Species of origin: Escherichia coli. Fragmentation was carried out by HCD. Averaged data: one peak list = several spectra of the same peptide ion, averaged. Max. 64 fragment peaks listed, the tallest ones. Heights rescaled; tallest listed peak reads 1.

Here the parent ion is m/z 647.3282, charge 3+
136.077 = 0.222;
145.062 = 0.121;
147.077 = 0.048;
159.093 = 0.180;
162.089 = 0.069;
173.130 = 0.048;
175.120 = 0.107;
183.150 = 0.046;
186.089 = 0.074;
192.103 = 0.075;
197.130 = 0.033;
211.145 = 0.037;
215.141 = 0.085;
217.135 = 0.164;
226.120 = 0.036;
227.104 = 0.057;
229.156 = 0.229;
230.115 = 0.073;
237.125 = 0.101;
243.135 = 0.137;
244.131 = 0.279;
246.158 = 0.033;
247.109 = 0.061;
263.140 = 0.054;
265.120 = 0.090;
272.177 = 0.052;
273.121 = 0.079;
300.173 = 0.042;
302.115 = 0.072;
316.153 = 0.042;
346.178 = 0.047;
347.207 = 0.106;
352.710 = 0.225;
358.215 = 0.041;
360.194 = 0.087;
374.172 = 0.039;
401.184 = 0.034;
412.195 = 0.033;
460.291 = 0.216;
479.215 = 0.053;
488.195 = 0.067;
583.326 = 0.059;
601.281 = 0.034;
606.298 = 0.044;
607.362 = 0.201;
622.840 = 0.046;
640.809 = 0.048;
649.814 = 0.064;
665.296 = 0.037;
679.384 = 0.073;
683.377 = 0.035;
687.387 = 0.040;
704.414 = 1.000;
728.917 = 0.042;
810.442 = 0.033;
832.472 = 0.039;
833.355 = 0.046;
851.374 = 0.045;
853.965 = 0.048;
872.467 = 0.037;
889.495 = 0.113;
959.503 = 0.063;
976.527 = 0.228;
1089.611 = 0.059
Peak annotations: 136.08 -> Imm-Y | 145.06 -> int SG | 159.09 -> Imm-W | 175.12 -> y1 | 186.09 -> int GQ | 197.13 -> int LT-H2O | 215.14 -> int LT | 226.12 -> int QP | 237.13 -> a2 | 246.16 -> y2 | 247.11 -> b2-H2O | 265.12 -> b2 | 272.18 -> int WL-CO | 273.12 -> int SGQ | 300.17 -> int WL | 302.12 -> int DW | 316.15 -> int TVD | 346.18 -> b3-H2O | 347.21 -> y3 | 352.71 -> y6²⁺ | 358.22 -> int PFL | 401.18 -> int VDW | 460.29 -> y4 | 479.22 -> b4 | 488.20 -> int DWW | 601.28 -> int DWWL | 607.36 -> y5 | 665.30 -> b5 | 687.39 -> y6-NH3 | 704.41 -> y6 | 832.47 -> y7 | 851.37 -> b6 | 872.47 -> y8-NH3 | 889.50 -> y8 | 959.50 -> y9-NH3 | 976.53 -> y9 | 1089.61 -> y10
Peptide call: YTVDWWLSGQPFLTAR
Estimated confidence: very high, 99%
Lower-ranked matches: n/a
Chemical formula: C93H130N22O24
From protein: Succinyl-diaminopimelate desuccinylase (dapE, P0AED7)
Location: 282-297
Protein's organism: Escherichia coli
Stretches of unproven order: Y1-T2, V3-D4